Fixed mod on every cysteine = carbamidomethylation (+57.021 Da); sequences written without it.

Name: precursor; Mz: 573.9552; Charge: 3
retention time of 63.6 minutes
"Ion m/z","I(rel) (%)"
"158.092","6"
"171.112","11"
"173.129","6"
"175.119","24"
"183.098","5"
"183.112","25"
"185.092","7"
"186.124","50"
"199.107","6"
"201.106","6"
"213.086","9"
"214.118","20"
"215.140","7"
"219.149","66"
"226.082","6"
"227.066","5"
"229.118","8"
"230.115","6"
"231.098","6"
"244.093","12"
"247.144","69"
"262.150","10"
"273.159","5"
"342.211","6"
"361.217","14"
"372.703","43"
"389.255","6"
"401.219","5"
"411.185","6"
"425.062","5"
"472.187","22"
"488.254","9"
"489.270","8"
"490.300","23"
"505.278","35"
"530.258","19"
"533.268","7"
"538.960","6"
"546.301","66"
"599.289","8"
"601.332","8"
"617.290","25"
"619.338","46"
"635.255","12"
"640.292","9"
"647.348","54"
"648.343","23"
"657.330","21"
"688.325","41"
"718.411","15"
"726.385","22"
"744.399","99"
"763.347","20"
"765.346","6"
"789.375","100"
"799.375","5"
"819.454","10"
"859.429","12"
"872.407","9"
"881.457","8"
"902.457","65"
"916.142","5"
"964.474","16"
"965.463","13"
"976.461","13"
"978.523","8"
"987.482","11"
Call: NVKYPMGADPTGQVSR - 0.99
Mods: none; Chemical formula: C73H118N22O24S; Calculated mass: 1718.8410 Da; Matched intensity: 41%; Cleavages seen: 12 of 15; Protein match: Alkyl hydroperoxide reductase C (ahpC1, O66779); Residues: 109-124; Species: Aquifex aeolicus
Matched peaks:
- y1-17, 158.092
- y1, 175.119
- a2, 186.124
- b2, 214.118
- GAD internal, 244.093
- y2, 262.150
- b3, 342.211
- y3, 361.217
- y7^2+, 372.703
- PMGAD internal, 472.187
- b4-17, 488.254
- y4, 489.270
- b4, 505.278
- y5, 546.301
- y12-18^2+, 599.289
- y6, 647.348
- y7-18, 726.385
- y7, 744.399
- y8, 859.429
- b9, 976.461
- y10, 987.482
Probably co-isolated: VFITASPEER, charge 2, m/z 574.80; its peaks: b2 247.144, y4 530.258, y5 617.290, y6 688.325, y7 789.375, y8 902.457

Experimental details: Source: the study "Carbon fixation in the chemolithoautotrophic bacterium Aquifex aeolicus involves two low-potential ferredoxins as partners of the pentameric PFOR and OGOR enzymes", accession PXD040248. The sample was taken from Aquifex aeolicus. The sample: strain: VF5; material: cells; medium: SME mineral medium with H2/CO2 and thiosulfate; time: late exponential phase; extract: soluble fraction. Enzymatic digestion was performed using trypsin. The instrument was Q Exactive, and the fragmentation method was HCD.